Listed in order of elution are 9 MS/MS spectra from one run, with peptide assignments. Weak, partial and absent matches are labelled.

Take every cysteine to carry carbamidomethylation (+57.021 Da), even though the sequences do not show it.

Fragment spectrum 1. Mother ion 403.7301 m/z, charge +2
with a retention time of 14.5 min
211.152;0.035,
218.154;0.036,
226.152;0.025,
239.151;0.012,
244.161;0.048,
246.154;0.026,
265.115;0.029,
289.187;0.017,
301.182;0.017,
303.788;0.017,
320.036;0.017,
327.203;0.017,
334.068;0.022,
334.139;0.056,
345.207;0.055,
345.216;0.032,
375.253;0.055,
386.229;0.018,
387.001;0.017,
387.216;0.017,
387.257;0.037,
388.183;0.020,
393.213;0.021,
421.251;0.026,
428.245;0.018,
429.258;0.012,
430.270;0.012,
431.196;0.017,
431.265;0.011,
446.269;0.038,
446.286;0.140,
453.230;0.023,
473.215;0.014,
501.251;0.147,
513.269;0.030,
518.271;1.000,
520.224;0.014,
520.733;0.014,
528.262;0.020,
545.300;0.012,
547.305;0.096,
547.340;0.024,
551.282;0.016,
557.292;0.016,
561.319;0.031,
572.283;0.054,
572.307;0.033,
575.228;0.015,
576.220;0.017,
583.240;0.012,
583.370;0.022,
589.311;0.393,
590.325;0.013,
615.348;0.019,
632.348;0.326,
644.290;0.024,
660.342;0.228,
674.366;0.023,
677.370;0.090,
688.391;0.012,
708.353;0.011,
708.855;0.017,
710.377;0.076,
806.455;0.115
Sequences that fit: not identified

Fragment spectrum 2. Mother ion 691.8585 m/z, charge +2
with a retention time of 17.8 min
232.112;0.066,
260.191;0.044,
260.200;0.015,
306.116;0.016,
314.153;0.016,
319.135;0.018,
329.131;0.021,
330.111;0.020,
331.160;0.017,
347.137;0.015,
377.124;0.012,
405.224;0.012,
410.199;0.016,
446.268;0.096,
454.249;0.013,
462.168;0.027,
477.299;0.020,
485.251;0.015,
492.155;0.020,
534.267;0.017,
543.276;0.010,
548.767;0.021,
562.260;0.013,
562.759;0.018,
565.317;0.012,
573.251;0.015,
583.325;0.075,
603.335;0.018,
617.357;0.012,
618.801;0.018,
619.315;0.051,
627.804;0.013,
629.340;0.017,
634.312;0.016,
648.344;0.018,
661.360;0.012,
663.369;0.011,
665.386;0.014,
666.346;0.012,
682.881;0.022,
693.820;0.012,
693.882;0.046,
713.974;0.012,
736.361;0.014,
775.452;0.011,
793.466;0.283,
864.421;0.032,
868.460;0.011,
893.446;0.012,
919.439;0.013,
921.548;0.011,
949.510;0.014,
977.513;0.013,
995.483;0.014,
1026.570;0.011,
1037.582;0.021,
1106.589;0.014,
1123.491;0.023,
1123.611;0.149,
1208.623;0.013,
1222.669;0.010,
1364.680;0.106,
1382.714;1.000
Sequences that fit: none found

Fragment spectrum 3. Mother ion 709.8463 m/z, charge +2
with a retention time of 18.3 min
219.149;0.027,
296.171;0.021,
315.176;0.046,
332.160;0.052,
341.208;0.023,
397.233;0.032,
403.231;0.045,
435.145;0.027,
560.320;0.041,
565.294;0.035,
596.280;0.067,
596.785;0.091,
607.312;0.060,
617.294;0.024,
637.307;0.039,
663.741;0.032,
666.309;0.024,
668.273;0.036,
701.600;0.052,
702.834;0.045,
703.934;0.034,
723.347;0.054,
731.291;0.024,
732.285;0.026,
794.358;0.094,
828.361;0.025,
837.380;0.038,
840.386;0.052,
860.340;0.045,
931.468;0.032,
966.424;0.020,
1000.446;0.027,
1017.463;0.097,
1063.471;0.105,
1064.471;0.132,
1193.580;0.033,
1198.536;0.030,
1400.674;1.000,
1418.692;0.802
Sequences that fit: unassigned

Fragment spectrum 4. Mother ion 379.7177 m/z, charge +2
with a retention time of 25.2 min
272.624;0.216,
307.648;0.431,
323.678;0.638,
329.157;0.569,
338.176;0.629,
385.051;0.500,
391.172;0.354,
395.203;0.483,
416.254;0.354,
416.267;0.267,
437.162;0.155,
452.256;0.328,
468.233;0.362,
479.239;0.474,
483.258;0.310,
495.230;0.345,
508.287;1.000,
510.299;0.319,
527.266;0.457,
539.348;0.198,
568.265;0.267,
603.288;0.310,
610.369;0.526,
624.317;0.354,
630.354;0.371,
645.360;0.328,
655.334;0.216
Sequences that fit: no peptide assigned

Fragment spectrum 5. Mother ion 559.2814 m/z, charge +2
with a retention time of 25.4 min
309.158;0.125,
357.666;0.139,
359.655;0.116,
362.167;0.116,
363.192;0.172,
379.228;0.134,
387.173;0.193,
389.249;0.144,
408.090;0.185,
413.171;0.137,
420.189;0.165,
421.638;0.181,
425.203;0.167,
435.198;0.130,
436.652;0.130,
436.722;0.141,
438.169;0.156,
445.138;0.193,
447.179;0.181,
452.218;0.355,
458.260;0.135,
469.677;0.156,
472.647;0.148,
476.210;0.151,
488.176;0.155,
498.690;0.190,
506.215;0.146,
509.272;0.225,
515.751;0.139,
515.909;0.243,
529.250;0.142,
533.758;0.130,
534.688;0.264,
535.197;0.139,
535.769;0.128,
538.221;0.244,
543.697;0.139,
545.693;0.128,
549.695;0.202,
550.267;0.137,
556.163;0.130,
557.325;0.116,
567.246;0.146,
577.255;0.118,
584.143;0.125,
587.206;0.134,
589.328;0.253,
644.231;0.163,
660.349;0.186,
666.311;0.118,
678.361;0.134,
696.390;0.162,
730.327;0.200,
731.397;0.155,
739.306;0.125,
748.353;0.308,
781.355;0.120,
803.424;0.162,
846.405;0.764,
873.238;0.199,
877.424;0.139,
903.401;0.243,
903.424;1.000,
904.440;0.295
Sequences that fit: no reliable match

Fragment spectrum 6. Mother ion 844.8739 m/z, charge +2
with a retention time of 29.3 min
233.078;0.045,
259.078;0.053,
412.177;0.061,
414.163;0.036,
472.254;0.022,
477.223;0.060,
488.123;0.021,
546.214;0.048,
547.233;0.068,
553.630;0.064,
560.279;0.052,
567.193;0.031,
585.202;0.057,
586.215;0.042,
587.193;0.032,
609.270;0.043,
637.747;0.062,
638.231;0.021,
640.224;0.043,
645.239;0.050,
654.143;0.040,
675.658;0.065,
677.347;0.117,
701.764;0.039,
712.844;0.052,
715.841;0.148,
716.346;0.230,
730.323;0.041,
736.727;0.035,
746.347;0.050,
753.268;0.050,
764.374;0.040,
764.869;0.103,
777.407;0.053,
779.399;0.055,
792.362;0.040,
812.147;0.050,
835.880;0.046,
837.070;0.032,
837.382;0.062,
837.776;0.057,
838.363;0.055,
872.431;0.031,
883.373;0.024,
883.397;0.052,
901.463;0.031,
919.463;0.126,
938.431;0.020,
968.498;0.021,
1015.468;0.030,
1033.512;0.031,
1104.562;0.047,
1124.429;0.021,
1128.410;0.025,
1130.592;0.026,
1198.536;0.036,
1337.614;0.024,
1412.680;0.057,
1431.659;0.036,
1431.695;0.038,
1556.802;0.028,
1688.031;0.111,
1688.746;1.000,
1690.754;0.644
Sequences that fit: unknown

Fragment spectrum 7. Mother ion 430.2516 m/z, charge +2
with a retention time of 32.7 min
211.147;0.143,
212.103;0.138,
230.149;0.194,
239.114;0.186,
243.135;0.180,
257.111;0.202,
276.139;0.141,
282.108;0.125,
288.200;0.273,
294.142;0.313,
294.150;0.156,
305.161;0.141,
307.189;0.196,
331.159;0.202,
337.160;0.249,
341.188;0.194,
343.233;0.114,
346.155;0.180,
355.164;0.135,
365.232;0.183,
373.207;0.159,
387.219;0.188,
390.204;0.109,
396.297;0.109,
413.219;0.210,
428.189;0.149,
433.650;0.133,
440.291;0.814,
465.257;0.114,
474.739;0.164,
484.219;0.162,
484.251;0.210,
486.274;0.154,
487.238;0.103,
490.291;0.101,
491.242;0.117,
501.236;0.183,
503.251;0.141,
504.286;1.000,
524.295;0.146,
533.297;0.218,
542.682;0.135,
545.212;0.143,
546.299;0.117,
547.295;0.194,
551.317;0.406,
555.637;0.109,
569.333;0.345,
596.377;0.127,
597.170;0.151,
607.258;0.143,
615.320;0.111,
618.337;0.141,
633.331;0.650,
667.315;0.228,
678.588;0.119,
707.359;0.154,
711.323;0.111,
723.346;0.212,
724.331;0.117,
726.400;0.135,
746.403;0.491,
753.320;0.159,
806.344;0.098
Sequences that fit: no peptide assigned

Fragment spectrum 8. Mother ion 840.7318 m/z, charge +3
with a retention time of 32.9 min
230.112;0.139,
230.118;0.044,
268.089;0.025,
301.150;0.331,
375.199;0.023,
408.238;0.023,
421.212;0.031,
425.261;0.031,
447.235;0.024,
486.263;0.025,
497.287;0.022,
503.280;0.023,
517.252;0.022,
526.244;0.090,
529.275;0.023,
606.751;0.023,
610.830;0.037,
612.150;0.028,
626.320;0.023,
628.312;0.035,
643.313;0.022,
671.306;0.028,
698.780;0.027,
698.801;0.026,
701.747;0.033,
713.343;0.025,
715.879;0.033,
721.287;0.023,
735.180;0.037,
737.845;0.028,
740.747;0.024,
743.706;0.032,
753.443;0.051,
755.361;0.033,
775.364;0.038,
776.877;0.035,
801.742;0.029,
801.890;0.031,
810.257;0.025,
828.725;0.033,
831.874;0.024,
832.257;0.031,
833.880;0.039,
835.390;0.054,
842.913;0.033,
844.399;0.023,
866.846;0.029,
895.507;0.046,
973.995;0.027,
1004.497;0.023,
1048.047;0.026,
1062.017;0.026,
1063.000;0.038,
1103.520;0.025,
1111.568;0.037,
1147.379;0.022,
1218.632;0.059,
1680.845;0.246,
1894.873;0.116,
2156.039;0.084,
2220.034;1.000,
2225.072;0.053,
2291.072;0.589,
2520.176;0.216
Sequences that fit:
#1 TQAPDLEVDGEM[Oxidation]HADAALSQHLR: fairly confident, 90%
Molecular formula: C104H166N32O39S; Monoisotopic mass: 2519.1711 Da; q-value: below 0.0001; Protein: NADP-dependent malic enzyme (CCNA_02704, A0A0H3CCV7); Position in protein: 655-677
Explained peaks:
* 230.112 = b2
* 301.150 = b3
* 408.238 = y3-NH3
* 425.261 = y3
* 626.320 = b6
* 753.443 = y6
* 755.361 = b7
* 801.890 = y15-CH4SO 2+
* 833.880 = y15 2+
* 895.507 = y8
* 1004.497 = y18 2+
* 1218.632 = y11
* 1894.873 = y17
* 2156.039 = y20-CH4SO
* 2220.034 = y20
* 2291.072 = y21
* 2520.176 = precursor

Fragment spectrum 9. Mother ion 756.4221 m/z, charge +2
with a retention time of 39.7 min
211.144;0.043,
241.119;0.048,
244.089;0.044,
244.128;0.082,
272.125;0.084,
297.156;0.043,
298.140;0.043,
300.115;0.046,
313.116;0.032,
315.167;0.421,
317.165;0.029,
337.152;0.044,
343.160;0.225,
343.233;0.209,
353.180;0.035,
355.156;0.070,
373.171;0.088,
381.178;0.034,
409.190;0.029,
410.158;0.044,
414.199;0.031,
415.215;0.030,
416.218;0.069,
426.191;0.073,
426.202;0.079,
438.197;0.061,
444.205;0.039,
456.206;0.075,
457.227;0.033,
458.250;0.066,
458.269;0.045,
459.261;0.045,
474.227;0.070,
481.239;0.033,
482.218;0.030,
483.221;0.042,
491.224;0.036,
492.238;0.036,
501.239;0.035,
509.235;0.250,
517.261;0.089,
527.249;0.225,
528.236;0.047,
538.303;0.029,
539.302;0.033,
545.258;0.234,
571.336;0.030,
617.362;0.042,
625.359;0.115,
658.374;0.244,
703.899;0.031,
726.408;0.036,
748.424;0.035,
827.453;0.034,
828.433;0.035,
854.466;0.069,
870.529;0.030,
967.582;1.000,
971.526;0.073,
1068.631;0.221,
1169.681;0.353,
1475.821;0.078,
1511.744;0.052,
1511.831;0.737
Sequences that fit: no peptide assigned

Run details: The biological material was derived from Caulobacter vibrioides NA1000. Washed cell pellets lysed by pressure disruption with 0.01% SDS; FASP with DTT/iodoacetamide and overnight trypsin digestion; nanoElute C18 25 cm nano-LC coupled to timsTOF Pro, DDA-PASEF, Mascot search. Conditions of this sample: strain: NA1000; material: whole cells. Enzyme used for proteolysis: trypsin. These spectra were measured on timsTOF Pro.